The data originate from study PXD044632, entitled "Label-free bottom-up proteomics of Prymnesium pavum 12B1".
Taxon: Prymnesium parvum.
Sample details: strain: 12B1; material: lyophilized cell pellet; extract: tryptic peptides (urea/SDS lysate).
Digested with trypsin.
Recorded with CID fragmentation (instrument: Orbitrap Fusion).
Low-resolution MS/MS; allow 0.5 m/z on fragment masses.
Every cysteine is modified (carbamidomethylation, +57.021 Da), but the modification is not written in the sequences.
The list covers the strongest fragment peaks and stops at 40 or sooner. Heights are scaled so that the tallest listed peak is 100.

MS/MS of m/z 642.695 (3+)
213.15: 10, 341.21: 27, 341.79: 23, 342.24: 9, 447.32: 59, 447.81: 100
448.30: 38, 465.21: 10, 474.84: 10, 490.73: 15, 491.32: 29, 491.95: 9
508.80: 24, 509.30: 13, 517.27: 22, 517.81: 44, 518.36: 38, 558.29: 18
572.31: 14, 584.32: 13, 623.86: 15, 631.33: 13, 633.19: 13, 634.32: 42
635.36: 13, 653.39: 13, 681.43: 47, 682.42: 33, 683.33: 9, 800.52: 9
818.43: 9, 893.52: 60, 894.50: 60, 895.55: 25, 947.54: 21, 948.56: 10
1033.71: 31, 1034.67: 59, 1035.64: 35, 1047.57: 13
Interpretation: LHVLTAPTLSPDPPVNVR
Match confidence: 0.90
Runners-up: none
Molecular formula: C87H144N24O25
Calculated mass: 1925.0734 Da
Explained intensity: 26%
Bonds covered: 4 of 17
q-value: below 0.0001
Protein match: Fibronectin type-III domain-containing protein (AB1Y20_005162, A0AB34J5E3)
Protein positions: 602-619
Protein's organism: Prymnesium parvum
Neutral mass: 1925.063 Da
Peak labels:
341.21: y6++
447.32: y8++
490.73: y9++
517.27: b10++
584.32: y5
681.43: y6
893.52: y8
1033.71: b10